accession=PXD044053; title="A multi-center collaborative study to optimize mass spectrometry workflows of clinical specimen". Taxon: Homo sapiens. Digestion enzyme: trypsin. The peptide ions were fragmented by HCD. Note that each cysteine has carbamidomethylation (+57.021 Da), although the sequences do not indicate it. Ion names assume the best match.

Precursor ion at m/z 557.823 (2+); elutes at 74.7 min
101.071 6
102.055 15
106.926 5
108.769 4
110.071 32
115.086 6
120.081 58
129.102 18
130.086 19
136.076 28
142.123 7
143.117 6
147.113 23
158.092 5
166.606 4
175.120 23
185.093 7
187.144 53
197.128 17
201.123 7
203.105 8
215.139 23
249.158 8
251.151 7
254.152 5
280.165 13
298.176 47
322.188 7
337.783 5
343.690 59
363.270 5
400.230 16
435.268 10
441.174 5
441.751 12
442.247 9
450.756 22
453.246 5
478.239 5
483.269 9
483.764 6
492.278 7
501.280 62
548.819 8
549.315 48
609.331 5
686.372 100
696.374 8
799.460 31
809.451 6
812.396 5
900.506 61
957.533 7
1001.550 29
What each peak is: 175.120 y1 +R, 322.188 y2 +F, 435.268 y3 +L, 549.315 y4 +N, 686.372 y5 +H, 343.690 y5++, 799.460 y6 +I, 400.230 y6++, 900.506 y7 +T, 450.756 y7++, 1001.550 y8 +T, 501.280 y8++, 215.139 b2 +IT, 158.092 y1-NH3, 441.751 y7-H2O++, 442.247 y7-NH3++, 492.278 y8-H2O++, 197.128 b2-H2O, 298.176 b3-H2O, 187.144 a2, 548.819 precursor-H2O++, 185.093 internal TT-H2O, 203.105 internal TT, 251.151 internal IH, 453.246 internal TTIH, 110.071 immonium H, 120.081 immonium F
Candidate: ITTIHNLFR, 0.99
Modifications: none; Molecular formula: C51H83N15O13; Calculated monoisotopic mass: 1113.6295 Da; Matched intensity: 76%; Backbone bonds with an ion: 8 of 8; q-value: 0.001; Organism: Homo sapiens; Observed mass: 1113.631 Da